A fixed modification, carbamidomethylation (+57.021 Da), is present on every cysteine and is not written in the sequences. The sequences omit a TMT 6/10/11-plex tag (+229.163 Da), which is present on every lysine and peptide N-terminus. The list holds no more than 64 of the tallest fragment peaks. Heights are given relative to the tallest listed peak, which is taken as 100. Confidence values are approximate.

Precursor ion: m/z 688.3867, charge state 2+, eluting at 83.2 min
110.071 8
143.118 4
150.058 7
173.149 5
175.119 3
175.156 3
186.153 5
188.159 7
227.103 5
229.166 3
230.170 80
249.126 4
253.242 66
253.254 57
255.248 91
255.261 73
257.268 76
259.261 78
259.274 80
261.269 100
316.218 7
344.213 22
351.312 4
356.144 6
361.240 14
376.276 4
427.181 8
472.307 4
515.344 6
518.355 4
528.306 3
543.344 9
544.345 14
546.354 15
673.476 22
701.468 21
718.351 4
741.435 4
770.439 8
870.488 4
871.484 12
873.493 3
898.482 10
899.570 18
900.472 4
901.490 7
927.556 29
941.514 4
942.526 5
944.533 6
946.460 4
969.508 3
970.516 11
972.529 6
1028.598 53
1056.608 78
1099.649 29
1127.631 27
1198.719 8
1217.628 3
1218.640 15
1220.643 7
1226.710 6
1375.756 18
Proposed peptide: NKPEEAVM, near certain
Mods: only the fixed ones | Calculated mass: 1374.7583 Da | Precursor mass error: +0.4 ppm | Matched intensity: 29% | Precursor neutral mass: 1374.759 Da | Order not shown by the fragments: P3-E4
Interpreted peaks:
150.058: y1
230.170: intact tag
249.126: y2
316.218: a1
344.213: b1
673.476: a2
701.468: b2
899.570: a4
927.556: b4
1056.608: b5
1099.649: a6
1127.631: b6
1198.719: a7
1226.710: b7
1375.756: precursor

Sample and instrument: The sample was taken from Mytilus galloprovincialis. Sample details: material: oocytes; multiplexed conditions: seawater control, DMSO 1.5 M, ethylene glycol 1.5 M, each cryoprotectant with flash freezing or monitored slow freezing; fraction: 3. The peptides come from proteins digested with trypsin. The instrument in this experiment was LTQ Orbitrap Elite.